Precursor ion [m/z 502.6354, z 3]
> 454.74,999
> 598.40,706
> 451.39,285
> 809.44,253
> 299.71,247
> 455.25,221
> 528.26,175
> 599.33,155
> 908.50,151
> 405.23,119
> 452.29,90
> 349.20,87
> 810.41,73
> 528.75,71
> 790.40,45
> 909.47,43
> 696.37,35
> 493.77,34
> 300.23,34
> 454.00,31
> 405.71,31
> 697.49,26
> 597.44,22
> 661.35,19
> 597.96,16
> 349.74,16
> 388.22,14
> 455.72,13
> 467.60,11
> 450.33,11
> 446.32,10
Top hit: [TMTpro]-FDELVFK[TMTpro] 0.99
Mods: a TMTpro tag on the N-terminus and a TMTpro tag on K7; Precursor error: +3.8 ppm; Explained intensity: 76%; Bonds covered: 4 of 6; Observed mass: 1504.884 Da
Peak labels: y2++ at 299.71, b4++ at 405.23, y1 at 451.39, b5++ at 454.74, b6++ at 528.75, y2 at 598.40, y2 isotope at 599.33, b3 at 696.37, b4 at 809.44, b5 at 908.50, b5 isotope at 909.47

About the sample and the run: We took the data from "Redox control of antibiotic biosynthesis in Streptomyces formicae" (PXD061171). The sample under study is from Streptomyces formicae. The proteins had been digested by trypsin. Fragment spectra were generated by CID and measured on Orbitrap Eclipse. MS2 resolution: low (0.5 m/z tolerance).